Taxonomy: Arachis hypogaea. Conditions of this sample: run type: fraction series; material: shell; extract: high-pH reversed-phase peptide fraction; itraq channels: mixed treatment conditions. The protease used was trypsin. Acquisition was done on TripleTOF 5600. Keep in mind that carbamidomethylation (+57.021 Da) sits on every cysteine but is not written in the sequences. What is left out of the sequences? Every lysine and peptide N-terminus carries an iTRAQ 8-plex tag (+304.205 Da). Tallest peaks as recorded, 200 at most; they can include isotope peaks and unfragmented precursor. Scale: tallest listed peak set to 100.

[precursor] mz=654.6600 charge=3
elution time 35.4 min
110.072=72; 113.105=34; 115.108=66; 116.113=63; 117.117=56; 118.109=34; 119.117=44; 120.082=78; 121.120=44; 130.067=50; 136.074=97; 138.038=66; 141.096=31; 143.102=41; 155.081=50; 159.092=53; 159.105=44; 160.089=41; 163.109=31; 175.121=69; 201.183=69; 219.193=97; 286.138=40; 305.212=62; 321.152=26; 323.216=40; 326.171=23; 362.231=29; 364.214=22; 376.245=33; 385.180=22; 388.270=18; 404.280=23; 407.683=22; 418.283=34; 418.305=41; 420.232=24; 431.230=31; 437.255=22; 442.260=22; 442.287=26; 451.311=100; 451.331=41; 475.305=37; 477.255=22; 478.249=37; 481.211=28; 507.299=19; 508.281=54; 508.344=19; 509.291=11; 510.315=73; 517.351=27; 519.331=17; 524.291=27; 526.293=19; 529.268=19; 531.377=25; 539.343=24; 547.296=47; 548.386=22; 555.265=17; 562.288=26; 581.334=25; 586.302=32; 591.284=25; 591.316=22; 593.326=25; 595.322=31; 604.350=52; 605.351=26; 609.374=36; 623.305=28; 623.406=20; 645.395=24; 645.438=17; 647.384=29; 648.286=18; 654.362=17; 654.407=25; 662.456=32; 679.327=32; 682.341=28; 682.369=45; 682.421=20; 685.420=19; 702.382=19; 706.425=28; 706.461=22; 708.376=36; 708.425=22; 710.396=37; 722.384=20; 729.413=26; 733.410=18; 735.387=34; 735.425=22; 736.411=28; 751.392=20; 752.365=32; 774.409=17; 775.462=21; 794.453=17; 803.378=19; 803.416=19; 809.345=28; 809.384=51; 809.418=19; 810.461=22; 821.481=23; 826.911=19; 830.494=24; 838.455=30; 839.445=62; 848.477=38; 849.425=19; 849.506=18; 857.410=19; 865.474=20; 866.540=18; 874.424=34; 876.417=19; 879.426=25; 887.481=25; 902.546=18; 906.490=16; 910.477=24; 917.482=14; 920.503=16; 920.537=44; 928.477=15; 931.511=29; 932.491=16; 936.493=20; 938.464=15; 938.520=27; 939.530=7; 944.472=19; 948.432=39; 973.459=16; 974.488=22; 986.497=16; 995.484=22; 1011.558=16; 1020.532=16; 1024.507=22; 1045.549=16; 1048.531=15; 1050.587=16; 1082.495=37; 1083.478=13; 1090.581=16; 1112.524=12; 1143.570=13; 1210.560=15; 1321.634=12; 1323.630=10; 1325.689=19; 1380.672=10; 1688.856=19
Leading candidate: LYEEVGEGVSASVYR (99%)
Mods: only the fixed ones | Theoretical neutral mass: 1961.0049 Da | Precursor mass error: -23.8 ppm | Explained intensity: 22% | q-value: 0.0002 | Measured neutral mass: 1960.958 Da
Fragment matches: 113.105 -> reporter ion, 115.108 -> reporter ion, 116.113 -> reporter ion, 117.117 -> reporter ion, 118.109 -> reporter ion, 119.117 -> reporter ion, 121.120 -> reporter ion, 136.074 -> imm. Y, 175.121 -> y_1, 305.212 -> tag ion, 321.152 -> y_2-NH3, 418.305 -> b_1, 420.232 -> y_3-NH3, 437.255 -> y_3, 524.291 -> y_4, 562.288 -> y_11++, 595.322 -> y_5, 682.341 -> y_6, 682.421 -> a_3, 710.396 -> b_3, 838.455 -> y_8, 839.445 -> b_4, 920.537 -> b_5-H2O, 938.520 -> b_5, 939.530 -> b_5 iso1, 1024.507 -> y_10